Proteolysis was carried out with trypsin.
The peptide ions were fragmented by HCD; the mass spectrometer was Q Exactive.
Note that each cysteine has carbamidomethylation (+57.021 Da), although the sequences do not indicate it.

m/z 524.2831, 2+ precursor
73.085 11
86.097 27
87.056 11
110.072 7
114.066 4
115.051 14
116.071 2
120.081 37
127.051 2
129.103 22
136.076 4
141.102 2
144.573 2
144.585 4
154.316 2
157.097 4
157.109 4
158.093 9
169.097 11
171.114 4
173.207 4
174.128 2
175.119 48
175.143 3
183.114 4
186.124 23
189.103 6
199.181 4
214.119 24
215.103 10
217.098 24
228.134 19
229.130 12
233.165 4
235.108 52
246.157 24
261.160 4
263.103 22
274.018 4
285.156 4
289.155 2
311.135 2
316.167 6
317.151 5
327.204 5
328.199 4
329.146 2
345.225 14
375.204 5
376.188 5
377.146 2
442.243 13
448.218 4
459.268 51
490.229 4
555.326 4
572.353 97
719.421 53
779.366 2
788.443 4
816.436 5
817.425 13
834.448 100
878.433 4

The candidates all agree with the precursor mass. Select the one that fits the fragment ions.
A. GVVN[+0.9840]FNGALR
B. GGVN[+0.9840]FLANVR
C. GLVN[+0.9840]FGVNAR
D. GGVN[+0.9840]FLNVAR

Candidate D. Compare the matched b and y ions: 2 for A, 8 for B, 4 for C and 10 for D.

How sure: 0.99
Matched peaks: y7 (834.45); y5 (572.35); y6 (719.42); int N[+0.9840]F-CO (235.11); y4 (459.27); y1 (175.12); imm F (120.08); imm L/I (86.10); y2 (246.16); b3 (214.12); a3 (186.12); int GV-CO (129.10); int N[+0.9840]F (263.10); int LN (228.13); y3 (345.23); b2 (115.05); y7-NH3 (817.43); y4-NH3 (442.24); y2-NH3 (229.13); a2 (87.06); int VN[+0.9840] (215.10); y1-NH3 (158.09); int FLN (375.20); int N[+0.9840]FL (376.19); int LNV (327.20); int FL (261.16); y5-NH3 (555.33); int FL-CO (233.17); int VA (171.11); int GV (157.10); y1-H2O (157.11); int N[+0.9840]FLN (490.23); y3-NH3 (328.20); int NVA (285.16); b4 (329.15); b4-H2O (311.14)